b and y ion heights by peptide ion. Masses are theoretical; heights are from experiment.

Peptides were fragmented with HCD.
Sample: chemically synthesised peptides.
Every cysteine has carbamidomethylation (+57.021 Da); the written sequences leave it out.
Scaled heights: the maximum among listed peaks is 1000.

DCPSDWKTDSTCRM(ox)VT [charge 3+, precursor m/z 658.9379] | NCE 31
120.066;60 [y1]
276.065;580 [b2]
522.270;20 [y4]
607.779;40 [y10²⁺]
682.301;40 [y5]
700.818;140 [y11²⁺]
758.332;80 [y12²⁺]
783.349;40 [y6]
801.848;160 [y13²⁺]
850.374;1000 [y14²⁺]
870.381;100 [y7]
985.408;60 [y8]
1086.455;130 [y9]
1214.550;40 [y10]

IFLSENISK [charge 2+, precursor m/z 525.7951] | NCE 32
147.113;30 [y1]
234.145;90 [y2]
261.160;400 [b2]
347.229;50 [y3]
461.272;110 [y4]
590.314;90 [y5]
677.346;560 [y6]
704.361;30 [b6]
790.430;1000 [y7]
937.499;390 [y8]

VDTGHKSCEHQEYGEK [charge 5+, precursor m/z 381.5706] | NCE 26
147.113;490 [y1]
167.092;100 [y3²⁺]
215.103;100 [b2]
248.624;20 [y4²⁺]
276.155;100 [y2]
333.177;730 [y3]
377.174;30 [y6²⁺]
384.501;20 [b10³⁺]
427.188;80 [b11³⁺]
445.704;30 [y7²⁺]
470.202;110 [b12³⁺]
496.240;430 [y4]
510.231;70 [b5]
511.225;340 [y12³⁺]
524.556;220 [b13³⁺]
530.232;1000 [y13³⁺]
563.914;310 [y14³⁺]
576.249;130 [b10²⁺]
590.240;30 [y9²⁺]
625.283;150 [y5]
633.756;280 [y10²⁺]
640.278;80 [b11²⁺]
697.804;330 [y11²⁺]
704.799;40 [b12²⁺]
753.341;90 [y6]

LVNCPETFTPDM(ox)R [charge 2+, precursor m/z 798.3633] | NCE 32
175.119;64 [y1]
213.160;474 [b2]
322.154;385 [y2]
327.203;461 [b3]
487.233;115 [b4]
534.234;385 [y4]
555.250;141 [y9²⁺]
635.282;372 [y5]
782.350;205 [y6]
883.398;308 [y7]
1012.440;77 [y8]
1109.493;1000 [y9]
1269.524;115 [y10]
1383.567;90 [y11]

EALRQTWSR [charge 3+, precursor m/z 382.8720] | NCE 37
175.119;600 [y1]
201.087;10 [b2]
262.151;1000 [y2]
417.222;150 [y6²⁺]
448.230;560 [y3]
473.764;140 [y7²⁺]
509.283;80 [y8²⁺]
549.278;170 [y4]
598.331;20 [b5]
677.337;110 [y5]

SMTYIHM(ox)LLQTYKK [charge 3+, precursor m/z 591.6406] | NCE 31
147.113;263 [y1]
219.080;313 [b2]
275.208;131 [y2]
320.127;61 [b3]
438.271;71 [y3]
520.794;30 [y8²⁺]
539.319;162 [y4]
589.324;404 [y9²⁺]
645.866;202 [y10²⁺]
667.377;162 [y5]
727.397;273 [y11²⁺]
777.921;1000 [y12²⁺]
780.461;111 [y6]
843.441;71 [y13²⁺]
880.369;20 [b7]
893.545;81 [y7]
993.453;30 [b8]
1040.581;101 [y8]
1177.640;81 [y9]

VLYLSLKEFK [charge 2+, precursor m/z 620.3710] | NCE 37
147.113;190 [y1]
213.160;1000 [b2]
294.181;390 [y2]
376.223;270 [b3]
423.224;250 [y3]
432.763;100 [y7²⁺]
489.307;20 [b4]
514.295;120 [y8²⁺]
551.319;380 [y4]
570.837;50 [y9²⁺]
576.339;20 [b5]
664.403;210 [y5]
751.435;860 [y6]
864.519;560 [y7]
946.561;30 [b8]
1027.582;560 [y8]
1140.666;80 [y9]

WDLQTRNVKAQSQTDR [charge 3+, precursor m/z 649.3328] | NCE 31
175.119;542 [y1]
290.146;42 [y2]
302.114;542 [b2]
391.194;83 [y3]
415.198;83 [b3]
457.728;83 [b7²⁺]
467.241;208 [y8²⁺]
519.252;125 [y4]
571.309;83 [b9²⁺]
606.284;667 [y5]
606.828;333 [b10²⁺]
651.847;83 [y11²⁺]
670.857;83 [b11²⁺]
702.371;375 [y12²⁺]
734.343;500 [y6]
766.400;458 [y13²⁺]
805.380;1000 [y7]
822.942;792 [y14²⁺]
880.456;1000 [y15²⁺]
886.440;208 [b15²⁺]
914.448;83 [b7]
933.475;208 [y8]
1013.516;167 [b8]
1141.611;83 [b9]

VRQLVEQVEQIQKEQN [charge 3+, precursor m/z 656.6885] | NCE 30
133.061;522 [y1]
256.177;33 [b2]
261.119;120 [y2]
298.698;130 [b5²⁺]
363.219;217 [b6²⁺]
380.203;33 [y6²⁺]
384.235;141 [b3]
390.162;43 [y3]
427.248;185 [b7²⁺]
476.782;217 [b8²⁺]
497.319;380 [b4]
518.257;370 [y4]
541.304;120 [b9²⁺]
596.388;772 [b5]
605.333;65 [b10²⁺]
646.315;478 [y5]
661.875;98 [b11²⁺]
725.430;511 [b6]
759.400;272 [y6]
853.489;1000 [b7]
854.473;674 [b14²⁺]
887.458;185 [y7]
918.502;228 [b15²⁺]
952.557;359 [b8]
1016.501;185 [y8]
1081.600;283 [b9]
1115.569;54 [y9]
1209.659;217 [b10]
1322.743;87 [b11]
1450.801;54 [b12]

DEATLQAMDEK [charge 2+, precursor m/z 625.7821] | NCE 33
147.113;90 [y1]
245.077;1000 [b2]
276.155;210 [y2]
316.114;240 [b3]
391.182;200 [y3]
417.162;120 [b4]
417.705;20 [y7²⁺]
522.223;180 [y4]
530.246;10 [b5]
593.260;410 [y5]
721.319;260 [y6]
729.341;10 [b7]
834.403;360 [y7]
935.450;330 [y8]
1006.487;280 [y9]

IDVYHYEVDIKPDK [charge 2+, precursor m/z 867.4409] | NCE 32
147.113;130 [y1]
229.118;120 [b2]
262.140;150 [y2]
328.187;180 [b3]
359.193;1000 [y3]
487.287;150 [y4]
491.250;30 [b4]
600.372;80 [y5]
622.320;160 [y10²⁺]
628.309;220 [b5]
703.851;70 [y11²⁺]
715.398;60 [y6]
736.875;10 [b12²⁺]
753.385;70 [y12²⁺]
791.372;170 [b6]
794.388;30 [b13²⁺]
810.899;40 [y13²⁺]
814.467;50 [y7]
920.415;180 [b7]
943.509;100 [y8]
1019.483;110 [b8]
1106.573;210 [y9]
1134.510;310 [b9]
1243.632;110 [y10]
1247.594;110 [b10]
1375.689;70 [b11]
1406.695;40 [y11]

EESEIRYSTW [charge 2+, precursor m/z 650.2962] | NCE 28
205.097;840 [y1]
259.092;270 [b2]
306.145;510 [y2]
346.124;40 [b3]
393.177;20 [y3]
475.167;60 [b4]
556.240;30 [y4]
588.251;10 [b5]
712.341;570 [y5]
744.352;100 [b6]
825.425;470 [y6]
907.416;60 [b7]
954.468;220 [y7]
994.448;250 [b8]
1041.500;1000 [y8]
1095.495;340 [b9]
1170.543;50 [y9]